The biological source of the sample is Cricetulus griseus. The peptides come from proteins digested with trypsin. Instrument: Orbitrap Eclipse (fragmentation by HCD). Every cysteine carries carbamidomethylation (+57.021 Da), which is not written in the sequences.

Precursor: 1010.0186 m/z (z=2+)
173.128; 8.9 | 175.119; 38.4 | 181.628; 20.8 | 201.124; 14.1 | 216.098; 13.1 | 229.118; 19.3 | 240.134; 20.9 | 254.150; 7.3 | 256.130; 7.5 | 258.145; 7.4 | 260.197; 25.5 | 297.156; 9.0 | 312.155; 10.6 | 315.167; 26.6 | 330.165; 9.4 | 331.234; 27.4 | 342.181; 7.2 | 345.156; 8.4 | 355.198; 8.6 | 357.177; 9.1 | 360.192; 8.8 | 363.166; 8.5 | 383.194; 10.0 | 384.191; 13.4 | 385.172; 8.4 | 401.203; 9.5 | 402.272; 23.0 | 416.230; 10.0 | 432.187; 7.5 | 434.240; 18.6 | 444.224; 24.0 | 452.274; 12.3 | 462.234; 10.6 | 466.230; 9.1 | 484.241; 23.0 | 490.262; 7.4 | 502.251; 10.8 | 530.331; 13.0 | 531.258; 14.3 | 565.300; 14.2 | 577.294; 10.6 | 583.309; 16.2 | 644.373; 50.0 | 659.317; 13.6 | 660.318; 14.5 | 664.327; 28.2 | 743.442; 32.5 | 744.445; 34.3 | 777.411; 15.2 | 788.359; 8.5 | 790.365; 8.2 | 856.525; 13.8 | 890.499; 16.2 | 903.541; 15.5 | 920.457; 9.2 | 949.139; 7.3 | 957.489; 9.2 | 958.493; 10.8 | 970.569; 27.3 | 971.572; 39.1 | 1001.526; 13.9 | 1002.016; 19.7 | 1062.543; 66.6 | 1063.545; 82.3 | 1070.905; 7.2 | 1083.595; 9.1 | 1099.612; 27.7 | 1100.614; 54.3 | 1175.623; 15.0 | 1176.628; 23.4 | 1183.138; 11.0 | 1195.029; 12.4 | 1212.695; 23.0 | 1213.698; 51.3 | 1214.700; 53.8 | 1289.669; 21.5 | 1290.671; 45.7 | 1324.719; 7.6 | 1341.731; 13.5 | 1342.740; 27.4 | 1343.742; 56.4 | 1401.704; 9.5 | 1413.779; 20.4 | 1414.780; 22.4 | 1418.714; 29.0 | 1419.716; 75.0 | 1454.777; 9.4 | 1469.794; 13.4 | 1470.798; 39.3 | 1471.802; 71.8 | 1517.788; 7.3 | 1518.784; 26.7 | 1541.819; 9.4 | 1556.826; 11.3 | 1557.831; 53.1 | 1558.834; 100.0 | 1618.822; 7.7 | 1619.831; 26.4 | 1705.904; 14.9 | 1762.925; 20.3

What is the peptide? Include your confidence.
VETATVENIGDLLSSSIDR
ID confidence: 99%

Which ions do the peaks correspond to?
[(175.119, "y1"), (201.124, "a2"), (229.118, "b2"), (312.155, "b3-H2O"), (330.165, "b3"), (383.194, "b4-H2O"), (401.203, "b4"), (484.241, "b5-H2O"), (490.262, "y4"), (502.251, "b5"), (577.294, "y5"), (583.309, "b6-H2O"), (664.327, "y6"), (777.411, "y7"), (890.499, "y8"), (957.489, "b9"), (958.493, "b9 isotope"), (1062.543, "y10"), (1063.545, "y10 isotope"), (1175.623, "y11"), (1289.669, "y12"), (1418.714, "y13"), (1517.788, "y14"), (1618.822, "y15")]
Likely also present: GTVGFSGAELENLVNQAALK, 2+, precursor 1009.53. Ions: b3 258.145, y2 260.197, b4 315.167, y3 331.234, y4 402.272, b5 462.234, y5 530.331, y6 644.373, y7 743.442, y8 856.525, y9 970.569, y10 1099.612, y11 1212.695, y12 1341.731, y14 1469.794, y15 1556.826